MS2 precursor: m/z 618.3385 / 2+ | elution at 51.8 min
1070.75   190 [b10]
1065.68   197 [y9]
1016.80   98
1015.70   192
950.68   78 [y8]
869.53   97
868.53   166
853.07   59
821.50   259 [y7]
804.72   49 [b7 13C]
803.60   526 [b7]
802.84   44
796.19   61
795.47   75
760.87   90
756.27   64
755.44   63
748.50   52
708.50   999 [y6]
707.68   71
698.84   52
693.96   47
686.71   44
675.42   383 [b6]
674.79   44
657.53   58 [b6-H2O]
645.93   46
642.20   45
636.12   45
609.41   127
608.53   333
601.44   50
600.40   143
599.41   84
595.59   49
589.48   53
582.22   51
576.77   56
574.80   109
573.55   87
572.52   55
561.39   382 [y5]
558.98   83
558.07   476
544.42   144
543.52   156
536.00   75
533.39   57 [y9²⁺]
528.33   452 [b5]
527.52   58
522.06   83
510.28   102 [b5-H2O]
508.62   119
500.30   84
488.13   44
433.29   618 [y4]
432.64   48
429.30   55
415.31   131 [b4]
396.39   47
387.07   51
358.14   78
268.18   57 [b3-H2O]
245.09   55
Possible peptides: {"AVDEIFKPGLF": "99%"}
PTMs: none | Theoretical neutral mass: 1234.6598 Da | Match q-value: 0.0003 | Protein match: Phosphoribosylamine--glycine ligase (purD, P12039) | Measured neutral mass: 1234.662 Da | Termini: one end was not made by the enzyme | Stretches of unproven order: A1-V2, P8-L10

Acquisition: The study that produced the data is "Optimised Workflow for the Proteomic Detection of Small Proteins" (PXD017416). Source species: Bacillus subtilis subsp. subtilis str. 168. Sample conditions: strain: 168 trp+; material: cells (intracellular proteins); extract: Arg-C digest; method: LTQ Orbitrap Elite, CID. Fragmentation technique: CID. Fragment tolerance: 0.5 m/z.